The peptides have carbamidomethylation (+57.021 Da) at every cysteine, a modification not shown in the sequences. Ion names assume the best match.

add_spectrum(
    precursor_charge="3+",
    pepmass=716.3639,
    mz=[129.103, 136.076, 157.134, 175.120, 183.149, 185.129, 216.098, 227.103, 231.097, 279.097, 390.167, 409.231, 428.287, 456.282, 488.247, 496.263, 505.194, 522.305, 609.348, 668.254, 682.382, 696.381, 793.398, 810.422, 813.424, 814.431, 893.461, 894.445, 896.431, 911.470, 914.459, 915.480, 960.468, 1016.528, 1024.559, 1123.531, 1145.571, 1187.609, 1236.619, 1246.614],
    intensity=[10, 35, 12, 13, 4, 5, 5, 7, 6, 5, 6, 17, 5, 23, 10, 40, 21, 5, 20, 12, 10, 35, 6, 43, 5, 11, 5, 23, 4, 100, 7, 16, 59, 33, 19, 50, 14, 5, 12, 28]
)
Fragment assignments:
136.08 imm. Y
175.12 y(1)
216.10 internal TN
227.10 internal PE
279.10 internal YD
390.17 internal PEY
409.23 y(3)
428.29 a(4)
456.28 b(4)
496.26 y(4)
505.19 internal PEYD
609.35 y(5)
668.25 internal PEYDY
682.38 b(6)
696.38 y(6)
793.40 y(7)-NH3
810.42 y(7)
893.46 y(8)-H2O
894.45 y(8)-NH3
911.47 y(8)
960.47 b(8)
1024.56 y(9)
1123.53 b(9)
1187.61 y(10)
1236.62 b(10)
Likeliest peptide: KVEVPEYDYITNSISPHR [confident]
Error: +0.2 ppm; Explained intensity: 77%; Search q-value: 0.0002; Source protein: uridine/cytidine kinase (LOC113494590, A0A7E5VKS4); Position in protein: 137-154; Species: Trichoplusia ni; Neutral mass: 2146.070 Da

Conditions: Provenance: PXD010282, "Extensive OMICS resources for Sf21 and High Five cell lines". The study's record names Spodoptera frugiperda and Trichoplusia ni. The sample: strain: High Five; material: cells; extract: tryptic peptides, high pH reversed-phase prefractionated; method: MaxQuant Andromeda peak list, HCD FTMS. Enzyme: trypsin. Note that fragments of known charge are reported as if singly charged.